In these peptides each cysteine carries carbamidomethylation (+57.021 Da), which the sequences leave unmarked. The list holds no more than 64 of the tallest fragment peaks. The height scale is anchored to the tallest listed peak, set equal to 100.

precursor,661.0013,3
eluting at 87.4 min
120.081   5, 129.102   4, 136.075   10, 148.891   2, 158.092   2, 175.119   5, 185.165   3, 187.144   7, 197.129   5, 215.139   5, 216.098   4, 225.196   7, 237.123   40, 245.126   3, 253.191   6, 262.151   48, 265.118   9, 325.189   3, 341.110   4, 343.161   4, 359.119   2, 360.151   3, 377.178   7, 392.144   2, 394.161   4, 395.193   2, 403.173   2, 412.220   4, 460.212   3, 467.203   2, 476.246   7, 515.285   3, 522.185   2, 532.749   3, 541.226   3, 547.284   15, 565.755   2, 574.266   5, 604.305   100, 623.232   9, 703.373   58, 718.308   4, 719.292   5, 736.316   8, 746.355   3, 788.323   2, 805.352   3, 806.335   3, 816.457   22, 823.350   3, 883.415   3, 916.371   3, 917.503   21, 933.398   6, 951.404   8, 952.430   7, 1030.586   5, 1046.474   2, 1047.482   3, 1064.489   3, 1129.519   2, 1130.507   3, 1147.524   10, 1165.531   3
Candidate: TYENDLSQLTLVGAVDSR
Reliability: 0.99
Modifications: none
Chemical formula: C84H137N23O32
Error: +1.0 ppm
Backbone bonds with an ion: 15 of 17
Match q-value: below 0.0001
Protein: Uncharacterized protein (KIW84_015369, A0A9D5BQC6)
Protein positions: 76-93
Taxon: Pisum sativum
Order taken from the database: T1-Y2, N4-D5
Peak identities:
y1: 175.119
y2: 262.151
y3: 377.178
y4: 476.246
y5: 547.284
y6: 604.305
y7: 703.373
y8: 816.457
y9: 917.503
y10: 1030.586
b2: 265.118
b3: 394.161
b5: 623.232
b6: 736.316
b7: 823.350
b8: 951.404
b9: 1064.489
b10: 1165.531
y1-17: 158.092
y2-17: 245.126
y3-17: 360.151
b6-18: 718.308
b6-17: 719.292
b8-18: 933.398
b9-18: 1046.474
b10-18: 1147.524
a2: 237.123
internal LT-28: 187.144
internal LT-18: 197.129
internal LT: 215.139
internal SQ: 216.098
internal END-18: 341.110
internal NDL: 343.161
internal END: 359.119
internal YEND: 522.185
imm Y: 136.075
b9-18 isotope: 1047.482

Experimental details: The origin of the sample is Lathyrus oleraceus. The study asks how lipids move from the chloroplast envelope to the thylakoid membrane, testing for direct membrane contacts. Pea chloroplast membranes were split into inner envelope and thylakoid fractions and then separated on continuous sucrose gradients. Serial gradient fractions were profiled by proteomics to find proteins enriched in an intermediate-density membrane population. Experimental condition: material: chloroplast membrane fraction; extract: sucrose gradient membrane fraction, in-gel tryptic digest. Enzyme: trypsin. What were the spectra measured on? Orbitrap Eclipse.